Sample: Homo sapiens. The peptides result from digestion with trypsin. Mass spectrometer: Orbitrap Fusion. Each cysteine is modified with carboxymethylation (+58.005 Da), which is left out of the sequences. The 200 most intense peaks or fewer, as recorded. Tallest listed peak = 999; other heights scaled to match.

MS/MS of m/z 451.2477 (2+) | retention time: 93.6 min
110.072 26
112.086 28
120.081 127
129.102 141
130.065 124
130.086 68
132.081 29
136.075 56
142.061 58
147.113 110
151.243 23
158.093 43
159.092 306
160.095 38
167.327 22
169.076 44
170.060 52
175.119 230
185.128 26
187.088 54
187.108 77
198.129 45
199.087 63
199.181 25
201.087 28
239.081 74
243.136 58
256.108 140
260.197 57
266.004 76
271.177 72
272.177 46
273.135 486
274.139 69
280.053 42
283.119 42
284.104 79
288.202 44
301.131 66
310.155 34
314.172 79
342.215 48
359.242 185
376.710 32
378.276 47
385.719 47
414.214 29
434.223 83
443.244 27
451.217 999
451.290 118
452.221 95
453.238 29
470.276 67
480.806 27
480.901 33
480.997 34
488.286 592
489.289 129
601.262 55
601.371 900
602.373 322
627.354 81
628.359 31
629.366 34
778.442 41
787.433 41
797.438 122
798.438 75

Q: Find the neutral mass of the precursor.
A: 900.481 Da, the result of (m/z minus 1.00728) times 2.

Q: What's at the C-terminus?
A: Arginine (R).

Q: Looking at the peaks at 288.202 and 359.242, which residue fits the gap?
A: Measured gap 71.040 versus residue mass 71.037: a match to alanine (A).

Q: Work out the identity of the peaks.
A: 175.119 y1+, 288.202 y2+, 359.242 y3+, 488.286 y4+, 601.371 y5+, 787.433 y6+, 301.131 b2+, 414.214 b3+, 158.093 y1-NH3+, 271.177 y2-NH3+, 342.215 y3-NH3+, 470.276 y4-H2O+, 385.719 y6-NH3++, 283.119 b2-H2O+, 284.104 b2-NH3+, 273.135 a2+, 185.128 AL internal, 201.087 EA internal, 243.136 IE internal, 314.172 IEA internal, 112.086 imm(R-NH3), 159.092 imm(W), 160.095 imm(W) 13C, 274.139 a2+ 13C, 489.289 y4+ 13C, 602.373 y5+ 13C

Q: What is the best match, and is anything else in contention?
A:
- NWIEALR [0.99]

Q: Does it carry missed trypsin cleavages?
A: The peptide contains none.

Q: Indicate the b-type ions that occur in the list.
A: b2 and b3.